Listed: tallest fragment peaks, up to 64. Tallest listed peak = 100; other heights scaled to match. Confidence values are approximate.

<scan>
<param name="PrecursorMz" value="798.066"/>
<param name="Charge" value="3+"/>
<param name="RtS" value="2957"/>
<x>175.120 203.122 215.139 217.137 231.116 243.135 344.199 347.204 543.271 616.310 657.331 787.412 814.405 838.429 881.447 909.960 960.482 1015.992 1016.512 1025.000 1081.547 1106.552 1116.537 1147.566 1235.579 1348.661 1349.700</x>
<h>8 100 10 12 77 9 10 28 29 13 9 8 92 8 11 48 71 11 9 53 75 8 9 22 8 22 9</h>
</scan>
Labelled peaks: 175.120 [y1], 347.204 [y3], 616.310 [y6], 814.405 [y8], 543.271 [y10^2+], 657.331 [y12^2+], 787.412 [y14^2+], 881.447 [y16^2+], 909.960 [y17^2+], 960.482 [y18^2+], 1025.000 [y19^2+], 1081.547 [y20^2+], 231.116 [b2], 344.199 [b3], 838.429 [b15^2+], 1015.992 [y19-H2O^2+], 203.122 [a2], 215.139 [internal-LE-CO], 243.135 [internal-LE]
ID: VMLETGSTFILDRDPTPGDATR
Confidence in the match: very high
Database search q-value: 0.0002

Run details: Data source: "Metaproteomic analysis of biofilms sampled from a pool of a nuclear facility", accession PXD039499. Experimental condition: organism: biofilm bacterial community (Sphingomonas, Caulobacter, Acidovorax); material: biofilm scraped from pool wall; setting: storage pool for radioactive materials in a nuclear facility. Protease for the digest: trypsin. Instrument: Q Exactive HF.